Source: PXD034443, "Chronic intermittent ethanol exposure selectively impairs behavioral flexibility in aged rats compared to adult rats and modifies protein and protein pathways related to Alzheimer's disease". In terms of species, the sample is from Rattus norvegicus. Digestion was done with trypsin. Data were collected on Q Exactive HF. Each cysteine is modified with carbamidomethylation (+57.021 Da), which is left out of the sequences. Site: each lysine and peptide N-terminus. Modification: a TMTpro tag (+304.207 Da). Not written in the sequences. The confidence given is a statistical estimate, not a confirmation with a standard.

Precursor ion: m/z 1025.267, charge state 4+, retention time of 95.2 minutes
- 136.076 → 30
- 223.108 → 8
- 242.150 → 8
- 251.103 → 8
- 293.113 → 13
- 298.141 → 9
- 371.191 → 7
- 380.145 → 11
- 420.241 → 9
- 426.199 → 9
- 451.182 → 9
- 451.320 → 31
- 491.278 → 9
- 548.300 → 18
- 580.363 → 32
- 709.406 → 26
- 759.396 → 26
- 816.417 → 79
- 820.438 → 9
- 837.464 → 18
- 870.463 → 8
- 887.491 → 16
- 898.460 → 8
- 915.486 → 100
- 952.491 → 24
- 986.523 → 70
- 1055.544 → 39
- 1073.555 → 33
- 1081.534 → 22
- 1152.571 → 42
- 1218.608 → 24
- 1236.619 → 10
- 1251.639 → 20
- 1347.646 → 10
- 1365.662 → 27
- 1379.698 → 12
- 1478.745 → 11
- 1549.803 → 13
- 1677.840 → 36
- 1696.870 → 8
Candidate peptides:
- DAGPNGVASYELQAGPEAQELFGLQVAEDQEEK (prob. 0.99)
Formula: C166[13C]14H279N41[15N]4O63
Intensity explained: 99%
Bonds covered: 23 of 32
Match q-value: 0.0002
Observed mass: 4097.039 Da
What each peak is: 136.076 -> Imm-Y, 223.108 -> internal SY-CO, 242.150 -> internal LQ, 251.103 -> internal SY, 293.113 -> internal YE, 298.141 -> internal PEA, 371.191 -> internal ELQ, 380.145 -> internal SYE, 420.241 -> b1, 426.199 -> internal PEAQ, 451.182 -> internal ASYE, 451.320 -> y1, 491.278 -> b2, 548.300 -> b3, 580.363 -> y2, 709.406 -> y3, 759.396 -> b5, 816.417 -> b6, 820.438 -> y4-NH3, 837.464 -> y4, 887.491 -> a7, 898.460 -> b7-NH3, 915.486 -> b7, 952.491 -> y5, 986.523 -> b8, 1055.544 -> b9-H2O, 1073.555 -> b9, 1081.534 -> y6, 1152.571 -> y7, 1218.608 -> b10-H2O, 1236.619 -> b10, 1251.639 -> y8, 1347.646 -> b11-H2O, 1365.662 -> b11, 1379.698 -> y9, 1478.745 -> b12, 1549.803 -> y11, 1677.840 -> b14, 1696.870 -> y12